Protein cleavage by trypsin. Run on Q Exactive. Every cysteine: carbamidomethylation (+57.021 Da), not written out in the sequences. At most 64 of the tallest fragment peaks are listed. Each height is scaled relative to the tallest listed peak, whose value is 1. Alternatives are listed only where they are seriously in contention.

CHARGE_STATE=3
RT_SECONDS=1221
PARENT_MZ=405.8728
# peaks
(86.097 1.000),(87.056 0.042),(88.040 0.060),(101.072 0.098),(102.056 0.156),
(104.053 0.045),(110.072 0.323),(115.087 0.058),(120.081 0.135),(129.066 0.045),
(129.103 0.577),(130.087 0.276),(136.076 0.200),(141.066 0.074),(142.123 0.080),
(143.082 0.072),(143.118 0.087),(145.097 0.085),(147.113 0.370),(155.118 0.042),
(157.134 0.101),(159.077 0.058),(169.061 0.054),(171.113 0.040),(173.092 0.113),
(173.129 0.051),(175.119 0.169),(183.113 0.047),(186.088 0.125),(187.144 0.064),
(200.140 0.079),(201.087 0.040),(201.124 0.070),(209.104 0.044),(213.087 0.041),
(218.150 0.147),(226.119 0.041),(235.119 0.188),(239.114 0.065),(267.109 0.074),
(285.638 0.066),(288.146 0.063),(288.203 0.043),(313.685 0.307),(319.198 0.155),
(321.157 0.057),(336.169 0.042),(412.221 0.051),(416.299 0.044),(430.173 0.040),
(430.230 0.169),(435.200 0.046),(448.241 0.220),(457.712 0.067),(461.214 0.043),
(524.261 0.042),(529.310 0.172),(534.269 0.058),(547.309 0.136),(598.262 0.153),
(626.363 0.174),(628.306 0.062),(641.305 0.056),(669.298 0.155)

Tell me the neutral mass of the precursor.
1214.597 Da, found by subtracting 1.00728 from the m/z and multiplying the difference by 3.

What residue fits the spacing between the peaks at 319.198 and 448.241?
The two peaks differ by 129.043; this matches glutamate (E), residue mass 129.043.

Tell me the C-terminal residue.
That is lysine (K).

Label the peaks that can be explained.
y_1+ 147.113; y_2+ 218.150; y_3+ 319.198; y_4+ 448.241; y_5+ 547.309; y_9++ 524.261; b_4+ 435.200; b_5+ 598.262; b_6+ 669.298; y_1-H2O+ 129.103; y_1-NH3+ 130.087; y_2-H2O+ 200.140; y_2-NH3+ 201.124; y_4-H2O+ 430.230; b_3-H2O+ 288.146; a_6+ 641.305; int(HEY) 430.173; immonium E 102.056; immonium H 110.072; immonium Y 136.076

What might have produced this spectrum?
APHEYAVETAK, probability 0.99

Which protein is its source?
Acetylserotonin O-methyltransferase-like (ASMTL, A0A671Y0B6), residues 95 to 105.